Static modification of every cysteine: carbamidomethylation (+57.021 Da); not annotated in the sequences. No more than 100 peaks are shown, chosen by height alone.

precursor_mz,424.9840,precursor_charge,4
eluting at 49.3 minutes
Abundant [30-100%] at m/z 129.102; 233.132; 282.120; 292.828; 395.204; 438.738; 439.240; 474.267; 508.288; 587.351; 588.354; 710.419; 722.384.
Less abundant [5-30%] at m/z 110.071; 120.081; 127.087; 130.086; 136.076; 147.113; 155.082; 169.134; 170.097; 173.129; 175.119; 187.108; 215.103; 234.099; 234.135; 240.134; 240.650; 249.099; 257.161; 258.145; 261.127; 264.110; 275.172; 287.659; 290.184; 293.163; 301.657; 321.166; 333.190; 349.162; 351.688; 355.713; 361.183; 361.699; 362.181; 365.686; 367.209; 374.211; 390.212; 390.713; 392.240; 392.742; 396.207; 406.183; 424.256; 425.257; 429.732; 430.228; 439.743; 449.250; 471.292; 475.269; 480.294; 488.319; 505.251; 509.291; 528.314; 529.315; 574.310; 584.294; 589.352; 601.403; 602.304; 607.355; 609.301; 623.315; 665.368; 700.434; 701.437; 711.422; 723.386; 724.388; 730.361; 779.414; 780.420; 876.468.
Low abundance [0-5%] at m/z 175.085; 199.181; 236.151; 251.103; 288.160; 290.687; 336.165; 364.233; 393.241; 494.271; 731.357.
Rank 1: GSHLLVDVPGGHGPVQK (prob. 99%)
Molecular formula: C75H121N23O22; Calculated mass: 1695.9057 Da; Precursor mass error: +0.7 ppm; Bonds covered: 12 of 16; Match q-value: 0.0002; Precursor neutral mass: 1695.907 Da; Residues the ladder does not order: G1-H3, P14-V15
Peak assignments: imm. H 110.071, y1-H2O+ 129.102, y1-NH3+ 130.086, y1+ 147.113, y4++ 236.151, y2-H2O+ 257.161, y2-NH3+ 258.145, b3-H2O+ 264.110, y2+ 275.172, b3+ 282.120, y9+++ 292.828, y9+++ 13C 293.163, y6++ 333.190, int. PGGH 349.162, b7++ 361.699, int. HLL 364.233, a4+ 367.209, y8++ 390.212, y8++ 13C 390.713, b4+ 395.204, b4+ 13C 396.207, int. PGGHG 406.183, y9++ 438.738, y9++ 13C 439.240, y9++ 13C2 439.743, y4+ 471.292, a5+ 480.294, b5+ 508.288, b5+ 13C 509.291, y5+ 528.314, y5+ 13C 529.315, b6+ 607.355, y6+ 665.368, b7+ 722.384, b7+ 13C 723.386, b7+ 13C2 724.388, y8+ 779.414, y8+ 13C 780.420, y9+ 876.468
Likely also present: M(ox)IIIGER/2 at m/z 424.24, with y1+ 175.119, b2+ 261.127, y3+ 361.183, b3+ 374.211, y4+ 474.267, y5+ 587.351, y6+ 700.434

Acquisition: Protease used: trypsin. Instrument = Orbitrap Exploris 480; fragmentation = HCD.